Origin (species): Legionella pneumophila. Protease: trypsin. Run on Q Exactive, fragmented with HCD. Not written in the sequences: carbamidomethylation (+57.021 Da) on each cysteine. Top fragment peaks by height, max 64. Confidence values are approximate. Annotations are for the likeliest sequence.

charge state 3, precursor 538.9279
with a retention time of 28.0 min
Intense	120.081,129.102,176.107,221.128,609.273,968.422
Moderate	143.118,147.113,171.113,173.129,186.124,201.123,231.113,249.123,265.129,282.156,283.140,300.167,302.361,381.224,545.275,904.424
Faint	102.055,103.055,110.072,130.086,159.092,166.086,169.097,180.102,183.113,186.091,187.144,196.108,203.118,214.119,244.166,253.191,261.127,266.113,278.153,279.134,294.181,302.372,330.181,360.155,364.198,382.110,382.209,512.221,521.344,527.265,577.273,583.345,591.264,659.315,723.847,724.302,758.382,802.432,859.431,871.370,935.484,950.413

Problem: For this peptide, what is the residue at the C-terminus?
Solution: That is lysine (K).

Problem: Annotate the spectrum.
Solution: {"120.081": "Imm-F", "129.102": "y1-H2O", "221.128": "a2", "609.273": "y5", "968.422": "y8", "186.124": "internal GK", "545.275": "y5-CH4SO", "249.123": "b2", "904.424": "y8-CH4SO", "231.113": "b2-H2O", "173.129": "internal TV-CO", "147.113": "y1", "201.123": "internal TV", "300.167": "internal NGK", "330.181": "b3-H2O", "724.302": "y6", "130.086": "y1-NH3", "214.119": "internal VN", "360.155": "internal PFD", "278.153": "y2", "261.127": "y2-NH3", "512.221": "y4", "183.113": "internal TV-H2O", "577.273": "y10²⁺", "871.370": "y7", "950.413": "y8-H2O", "591.264": "y5-H2O"}

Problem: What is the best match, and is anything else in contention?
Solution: FTVNGKPFDPSM[Oxidation]MK [0.95]

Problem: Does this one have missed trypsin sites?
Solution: The peptide contains none.

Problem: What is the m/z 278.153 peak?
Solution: The signal at m/z 278.153 is annotated y2: the last 2 residues (MK), charge 1+.